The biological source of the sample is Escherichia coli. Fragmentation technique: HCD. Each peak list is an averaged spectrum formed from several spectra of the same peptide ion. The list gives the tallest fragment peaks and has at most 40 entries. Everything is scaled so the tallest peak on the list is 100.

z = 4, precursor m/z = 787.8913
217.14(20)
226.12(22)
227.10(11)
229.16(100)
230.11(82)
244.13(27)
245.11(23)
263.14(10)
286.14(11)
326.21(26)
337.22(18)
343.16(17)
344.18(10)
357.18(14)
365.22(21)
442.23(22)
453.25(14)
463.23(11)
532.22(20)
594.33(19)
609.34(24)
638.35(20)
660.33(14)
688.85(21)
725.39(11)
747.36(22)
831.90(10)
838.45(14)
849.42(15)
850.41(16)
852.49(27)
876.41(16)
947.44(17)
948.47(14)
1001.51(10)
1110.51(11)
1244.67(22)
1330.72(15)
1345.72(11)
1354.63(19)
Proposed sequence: AVDAINAGQEAVVVLDQTPFYAESGGQVGDK
Confidence: 90%
Calculated mass: 3147.5360 Da; Bond coverage: 8 of 30; Source protein: Alanine--tRNA ligase (alaS, P00957); Taxon: Escherichia coli; Stretches of unproven order: A1-D3, I5-T18, P19-F20, G25-K31
Peak assignments:
244.13  y2-H2O
245.11  y2-NH3
286.14  b3
357.18  b4
660.33  y7
747.36  y8
876.41  y9
947.44  y10
1110.51  y11
1354.63  y13